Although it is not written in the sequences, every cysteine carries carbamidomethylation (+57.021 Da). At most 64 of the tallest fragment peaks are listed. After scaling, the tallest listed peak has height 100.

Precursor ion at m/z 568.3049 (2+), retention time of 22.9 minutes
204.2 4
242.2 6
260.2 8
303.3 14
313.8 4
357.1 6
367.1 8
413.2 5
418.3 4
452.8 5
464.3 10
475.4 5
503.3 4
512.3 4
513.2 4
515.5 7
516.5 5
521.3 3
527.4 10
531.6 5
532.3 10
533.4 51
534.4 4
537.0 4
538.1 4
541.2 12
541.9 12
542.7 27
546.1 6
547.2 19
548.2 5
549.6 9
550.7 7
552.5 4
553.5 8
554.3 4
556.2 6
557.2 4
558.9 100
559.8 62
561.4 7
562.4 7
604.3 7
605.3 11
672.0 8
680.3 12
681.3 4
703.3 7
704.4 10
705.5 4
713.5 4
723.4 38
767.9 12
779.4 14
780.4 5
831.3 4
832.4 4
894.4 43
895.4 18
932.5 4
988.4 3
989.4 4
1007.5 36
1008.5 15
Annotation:
y_2	204.2
y_3	367.1
y_4	464.3
y_6	680.3
y_7	779.4
y_8	894.4
y_9	1007.5
b_2	242.2
b_3	357.1
b_8	932.5
y_5-H2O	547.2
precursor-H2O++	558.9
y_6 isotope	681.3
y_7 isotope	780.4
y_8 isotope	895.4
y_9 isotope	1008.5
Possible peptides:
1. KIDVDTPYGK: near certain, 99%
Modifications: none; Molecular formula: C51H82N12O17; Monoisotopic mass: 1134.5921 Da; Bond coverage: 7 of 9; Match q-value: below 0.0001; Organism: Eubacterium limosum; Precursor neutral mass: 1134.595 Da; Order taken from the database: D5-T6, G9-K10

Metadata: The sample derives from Eubacterium limosum. Recorded for this sample: strain: ATCC 8486; genome: CP019962.1; material: cells; treatment: gamma-butyrobetaine as growth substrate; dose: 50 mM; medium: defined anaerobic low salt medium. Digestion was done with trypsin. The instrument used was Orbitrap Fusion. Expect fragment mass errors of up to 0.5 m/z.